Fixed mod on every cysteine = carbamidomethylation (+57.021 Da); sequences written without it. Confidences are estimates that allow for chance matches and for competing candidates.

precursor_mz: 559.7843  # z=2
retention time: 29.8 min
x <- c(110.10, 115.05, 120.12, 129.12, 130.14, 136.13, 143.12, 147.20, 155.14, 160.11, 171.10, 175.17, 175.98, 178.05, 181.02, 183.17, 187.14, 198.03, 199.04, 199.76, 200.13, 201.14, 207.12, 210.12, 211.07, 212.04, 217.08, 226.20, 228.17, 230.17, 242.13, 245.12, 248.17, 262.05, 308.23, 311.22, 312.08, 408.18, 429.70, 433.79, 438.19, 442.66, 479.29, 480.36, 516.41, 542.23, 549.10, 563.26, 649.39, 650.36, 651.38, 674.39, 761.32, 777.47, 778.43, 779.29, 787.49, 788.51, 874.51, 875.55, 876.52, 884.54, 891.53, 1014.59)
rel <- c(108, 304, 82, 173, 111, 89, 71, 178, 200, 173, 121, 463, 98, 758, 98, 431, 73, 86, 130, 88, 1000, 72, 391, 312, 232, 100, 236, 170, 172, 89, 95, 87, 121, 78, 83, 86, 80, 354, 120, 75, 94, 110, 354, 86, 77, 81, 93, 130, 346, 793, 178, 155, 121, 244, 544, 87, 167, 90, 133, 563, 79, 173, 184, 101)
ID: NLNGAGIACTK, probability 99%
Elemental formula: C45H79N15O16S
Calculated mass: 1117.5550 Da
Precursor mass error: -0.8 ppm
Cleavages seen: 7 of 10
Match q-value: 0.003
Precursor neutral mass: 1117.554 Da
Order not fixed by the main ion series: N1-L2, G4-A5, G6-I7
What each peak is: 129.12 (y1-H2O) | 147.20 (y1) | 200.13 (a2) | 210.12 (b2-H2O) | 228.17 (b2) | 230.17 (y2-H2O) | 248.17 (y2) | 408.18 (y3) | 479.29 (y4) | 480.36 (y4 M+1) | 649.39 (y6) | 777.47 (y8) | 874.51 (y9-NH3) | 891.53 (y9)

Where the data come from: The peptides result from digestion with trypsin. Note that fragmentation was by HCD. Fragment tolerance: 0.5 m/z.